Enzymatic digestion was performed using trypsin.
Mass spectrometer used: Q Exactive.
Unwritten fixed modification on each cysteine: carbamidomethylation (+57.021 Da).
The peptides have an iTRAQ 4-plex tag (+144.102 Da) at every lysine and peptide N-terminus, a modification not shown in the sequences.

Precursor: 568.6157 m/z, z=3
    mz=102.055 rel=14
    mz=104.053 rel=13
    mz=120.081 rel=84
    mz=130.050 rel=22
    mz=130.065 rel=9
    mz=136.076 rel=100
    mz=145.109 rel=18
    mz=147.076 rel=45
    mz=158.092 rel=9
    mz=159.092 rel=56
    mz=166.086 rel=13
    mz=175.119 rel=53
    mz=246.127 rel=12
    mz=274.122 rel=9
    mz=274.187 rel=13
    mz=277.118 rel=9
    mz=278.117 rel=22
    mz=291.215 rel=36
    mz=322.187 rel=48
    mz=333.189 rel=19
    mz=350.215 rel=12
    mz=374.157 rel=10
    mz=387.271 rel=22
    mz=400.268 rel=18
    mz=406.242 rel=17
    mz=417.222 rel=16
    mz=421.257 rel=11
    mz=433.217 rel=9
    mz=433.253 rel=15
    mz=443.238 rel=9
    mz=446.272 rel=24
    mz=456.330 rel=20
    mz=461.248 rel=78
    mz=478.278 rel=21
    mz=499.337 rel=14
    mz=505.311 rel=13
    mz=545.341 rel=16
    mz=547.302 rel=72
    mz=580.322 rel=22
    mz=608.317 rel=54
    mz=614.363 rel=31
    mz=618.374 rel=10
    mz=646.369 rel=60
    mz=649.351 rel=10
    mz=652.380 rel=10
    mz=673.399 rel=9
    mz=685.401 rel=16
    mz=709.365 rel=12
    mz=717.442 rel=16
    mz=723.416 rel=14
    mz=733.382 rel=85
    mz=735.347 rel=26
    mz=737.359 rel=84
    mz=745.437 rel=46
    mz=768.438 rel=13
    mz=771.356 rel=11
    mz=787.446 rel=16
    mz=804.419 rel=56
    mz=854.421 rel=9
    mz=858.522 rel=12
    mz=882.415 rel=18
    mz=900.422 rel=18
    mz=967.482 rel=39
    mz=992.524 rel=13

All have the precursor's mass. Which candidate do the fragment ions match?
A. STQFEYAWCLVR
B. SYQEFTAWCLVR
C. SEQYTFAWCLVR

Option: A; peptide: STQFEYAWCLVR. A count of matched b and y ions gives 12 for A, 7 for B and 7 for C.

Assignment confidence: 99%
Peak annotations: {"y1": 175.119, "y2": 274.187, "y3": 387.271, "y4": 547.302, "y5": 733.382, "y6": 804.419, "y7": 967.482, "b2": 333.189, "b3": 461.248, "b4": 608.317, "b5": 737.359, "b6": 900.422, "y1-17": 158.092, "b3-18": 443.238, "b6-18": 882.415, "a3": 433.253, "a4": 580.322, "a5": 709.365, "internal CL-28": 246.127, "internal CL": 274.122, "internal FE": 277.118, "immonium E": 102.055, "immonium F": 120.081, "immonium Y": 136.076, "immonium W": 159.092, "tag ion": 145.109}